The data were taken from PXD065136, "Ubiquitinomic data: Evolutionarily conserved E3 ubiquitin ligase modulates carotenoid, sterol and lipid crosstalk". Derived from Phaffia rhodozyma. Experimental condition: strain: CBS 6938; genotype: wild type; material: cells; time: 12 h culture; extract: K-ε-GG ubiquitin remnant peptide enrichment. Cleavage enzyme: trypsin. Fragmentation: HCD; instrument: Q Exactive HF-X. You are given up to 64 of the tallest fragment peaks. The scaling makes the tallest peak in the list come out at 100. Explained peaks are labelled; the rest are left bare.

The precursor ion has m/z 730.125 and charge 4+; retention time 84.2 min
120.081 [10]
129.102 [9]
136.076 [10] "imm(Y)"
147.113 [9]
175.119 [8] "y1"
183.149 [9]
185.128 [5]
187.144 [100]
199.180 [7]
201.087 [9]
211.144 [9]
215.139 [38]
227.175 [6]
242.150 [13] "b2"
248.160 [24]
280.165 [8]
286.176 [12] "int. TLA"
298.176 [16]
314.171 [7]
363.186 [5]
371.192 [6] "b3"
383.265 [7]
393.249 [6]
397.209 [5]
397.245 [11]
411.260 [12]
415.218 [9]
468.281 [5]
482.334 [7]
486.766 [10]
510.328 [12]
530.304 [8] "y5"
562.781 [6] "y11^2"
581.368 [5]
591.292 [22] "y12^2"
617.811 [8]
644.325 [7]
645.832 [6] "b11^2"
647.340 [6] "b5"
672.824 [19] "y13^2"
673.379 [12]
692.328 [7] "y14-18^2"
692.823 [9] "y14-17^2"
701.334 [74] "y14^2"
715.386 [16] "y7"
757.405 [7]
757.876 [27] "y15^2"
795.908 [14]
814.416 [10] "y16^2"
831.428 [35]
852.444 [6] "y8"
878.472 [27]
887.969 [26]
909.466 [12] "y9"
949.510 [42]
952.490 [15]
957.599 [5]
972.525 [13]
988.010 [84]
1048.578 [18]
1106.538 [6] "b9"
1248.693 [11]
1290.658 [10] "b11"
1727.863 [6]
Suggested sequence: LQEYLKDDTLALIGYGSQGHGQGLNAR
Estimated confidence: 99%
Molecular formula: C127H201N37O42; Matched intensity: 30%; Bonds covered: 15 of 26; Protein's organism: Phaffia rhodozyma; Observed mass: 2916.471 Da; Residues whose order the peaks leave open: L1-Q2, Y4-L5, K6-T9, L10-A11, S17-Q18, G21-Q22, G23-A26